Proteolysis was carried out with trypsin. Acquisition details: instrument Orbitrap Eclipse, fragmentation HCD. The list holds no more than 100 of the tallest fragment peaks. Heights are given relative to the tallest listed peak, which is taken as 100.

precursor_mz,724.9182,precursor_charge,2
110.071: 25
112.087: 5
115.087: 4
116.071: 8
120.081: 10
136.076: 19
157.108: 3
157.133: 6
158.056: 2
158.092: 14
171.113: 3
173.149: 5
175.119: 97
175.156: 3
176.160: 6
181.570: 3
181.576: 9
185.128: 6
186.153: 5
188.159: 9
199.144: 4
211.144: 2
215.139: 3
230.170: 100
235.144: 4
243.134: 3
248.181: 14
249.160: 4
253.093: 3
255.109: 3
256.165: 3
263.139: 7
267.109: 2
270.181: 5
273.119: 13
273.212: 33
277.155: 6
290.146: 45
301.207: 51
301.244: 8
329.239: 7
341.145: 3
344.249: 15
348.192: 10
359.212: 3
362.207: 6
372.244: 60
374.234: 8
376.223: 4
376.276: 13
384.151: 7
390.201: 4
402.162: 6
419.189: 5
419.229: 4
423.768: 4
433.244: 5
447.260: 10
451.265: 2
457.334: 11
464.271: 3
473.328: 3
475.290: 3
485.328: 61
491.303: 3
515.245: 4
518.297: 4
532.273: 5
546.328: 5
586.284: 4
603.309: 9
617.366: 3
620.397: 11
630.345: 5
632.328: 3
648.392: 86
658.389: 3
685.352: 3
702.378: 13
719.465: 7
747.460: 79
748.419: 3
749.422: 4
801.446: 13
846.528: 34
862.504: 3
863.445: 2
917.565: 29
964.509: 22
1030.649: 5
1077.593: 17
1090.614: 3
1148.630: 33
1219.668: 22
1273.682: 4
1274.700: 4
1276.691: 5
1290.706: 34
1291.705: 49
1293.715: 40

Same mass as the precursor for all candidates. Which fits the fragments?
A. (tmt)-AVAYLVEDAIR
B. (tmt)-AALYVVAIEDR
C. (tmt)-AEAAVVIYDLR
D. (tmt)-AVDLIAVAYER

The answer is B, (tmt)-AALYVVAIEDR. Matched b and y ions by option: 9 for A, 18 for B, 4 for C and 4 for D.

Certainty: very high
Assignments: 175.119 y1 | 290.146 y2 | 419.189 y3 | 532.273 y4 | 603.309 y5 | 702.378 y6 | 801.446 y7 | 964.509 y8 | 1077.593 y9 | 1148.630 y10 | 301.207 b1 | 372.244 b2 | 485.328 b3 | 648.392 b4 | 747.460 b5 | 846.528 b6 | 917.565 b7 | 1030.649 b8 | 157.108 y1-18 | 158.092 y1-17 | 273.119 y2-17 | 402.162 y3-17 | 515.245 y4-17 | 586.284 y5-17 | 685.352 y6-17 | 273.212 a1 | 344.249 a2 | 457.334 a3 | 620.397 a4 | 719.465 a5 | 157.133 internal AL-28 | 171.113 internal VA | 185.128 internal AL | 199.144 internal VV | 215.139 internal IE-28 | 235.144 internal YV-28 | 243.134 internal IE | 249.160 internal LY-28 | 263.139 internal YV | 270.181 internal VVA | 277.155 internal LY | 348.192 internal ALY | 362.207 internal YVV | 376.223 internal LYV | 433.244 internal YVVA | 447.260 internal ALYV | 475.290 internal LYVV | 112.087 imm. R-17 | 136.076 imm. Y | 230.170 tag ion